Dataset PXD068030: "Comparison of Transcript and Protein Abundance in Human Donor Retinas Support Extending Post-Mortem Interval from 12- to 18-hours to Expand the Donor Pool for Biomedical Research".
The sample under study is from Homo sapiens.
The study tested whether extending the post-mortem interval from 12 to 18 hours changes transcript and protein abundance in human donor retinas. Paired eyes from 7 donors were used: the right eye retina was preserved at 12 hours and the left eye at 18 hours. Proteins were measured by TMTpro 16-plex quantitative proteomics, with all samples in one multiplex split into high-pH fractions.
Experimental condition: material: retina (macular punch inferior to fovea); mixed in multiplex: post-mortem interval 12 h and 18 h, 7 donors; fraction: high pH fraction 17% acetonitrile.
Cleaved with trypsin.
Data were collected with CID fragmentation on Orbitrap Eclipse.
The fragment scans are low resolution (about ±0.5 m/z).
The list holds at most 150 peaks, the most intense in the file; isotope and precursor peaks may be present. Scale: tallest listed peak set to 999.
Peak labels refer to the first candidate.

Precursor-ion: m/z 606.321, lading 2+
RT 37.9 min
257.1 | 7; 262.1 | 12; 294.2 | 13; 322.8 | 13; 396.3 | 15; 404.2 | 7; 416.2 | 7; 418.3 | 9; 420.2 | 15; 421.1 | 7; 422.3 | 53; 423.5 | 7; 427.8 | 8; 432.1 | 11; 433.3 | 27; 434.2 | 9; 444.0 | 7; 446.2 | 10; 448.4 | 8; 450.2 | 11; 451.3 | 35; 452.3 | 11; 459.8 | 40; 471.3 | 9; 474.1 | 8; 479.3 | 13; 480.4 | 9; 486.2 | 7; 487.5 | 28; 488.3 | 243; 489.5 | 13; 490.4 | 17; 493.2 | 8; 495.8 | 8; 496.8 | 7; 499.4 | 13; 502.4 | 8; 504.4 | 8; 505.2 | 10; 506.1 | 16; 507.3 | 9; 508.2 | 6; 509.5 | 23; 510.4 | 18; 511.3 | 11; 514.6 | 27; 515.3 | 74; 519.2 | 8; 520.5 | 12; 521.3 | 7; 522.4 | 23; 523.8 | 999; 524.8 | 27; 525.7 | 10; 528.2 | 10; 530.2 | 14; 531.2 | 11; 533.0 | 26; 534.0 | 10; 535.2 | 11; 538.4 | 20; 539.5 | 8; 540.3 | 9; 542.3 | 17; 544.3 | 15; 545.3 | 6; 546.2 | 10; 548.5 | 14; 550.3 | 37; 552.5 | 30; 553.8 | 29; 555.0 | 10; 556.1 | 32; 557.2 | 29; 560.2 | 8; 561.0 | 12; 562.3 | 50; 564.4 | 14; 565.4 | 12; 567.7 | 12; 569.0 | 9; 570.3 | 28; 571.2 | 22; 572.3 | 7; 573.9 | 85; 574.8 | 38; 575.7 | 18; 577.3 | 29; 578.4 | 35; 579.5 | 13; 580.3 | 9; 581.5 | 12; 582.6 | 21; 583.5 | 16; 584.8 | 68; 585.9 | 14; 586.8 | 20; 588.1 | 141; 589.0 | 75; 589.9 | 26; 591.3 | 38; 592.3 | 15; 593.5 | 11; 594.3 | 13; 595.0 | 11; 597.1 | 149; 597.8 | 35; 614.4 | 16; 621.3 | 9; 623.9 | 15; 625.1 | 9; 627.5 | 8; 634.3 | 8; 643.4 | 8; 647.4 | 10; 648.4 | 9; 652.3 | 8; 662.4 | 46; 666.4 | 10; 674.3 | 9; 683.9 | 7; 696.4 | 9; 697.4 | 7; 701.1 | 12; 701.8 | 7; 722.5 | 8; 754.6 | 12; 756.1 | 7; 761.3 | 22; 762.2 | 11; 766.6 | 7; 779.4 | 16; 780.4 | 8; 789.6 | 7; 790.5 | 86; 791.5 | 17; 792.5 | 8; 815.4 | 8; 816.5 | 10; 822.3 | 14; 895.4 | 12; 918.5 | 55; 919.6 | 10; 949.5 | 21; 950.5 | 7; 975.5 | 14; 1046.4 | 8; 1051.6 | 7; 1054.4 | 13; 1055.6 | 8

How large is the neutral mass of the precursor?
M = (m/z − 1.00728) × 2 = 1210.627 Da.

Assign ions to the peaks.
m/z 422.3: y4
m/z 550.3: y5 +Q
m/z 433.3: b1 +[TMTpro]-Q
m/z 591.3: b3 +SA
m/z 662.4: b4 +A
m/z 790.5: b5 +Q
m/z 918.5: b6 +Q
m/z 761.3: y8-H2O
m/z 597.1: prec-H2O++
m/z 434.2: b1 isotope
m/z 592.3: b3 isotope
m/z 762.2: y8-H2O isotope
m/z 791.5: b5 isotope
m/z 919.6: b6 isotope

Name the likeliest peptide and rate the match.
[TMTpro]-QSAAQQGAF (0.99)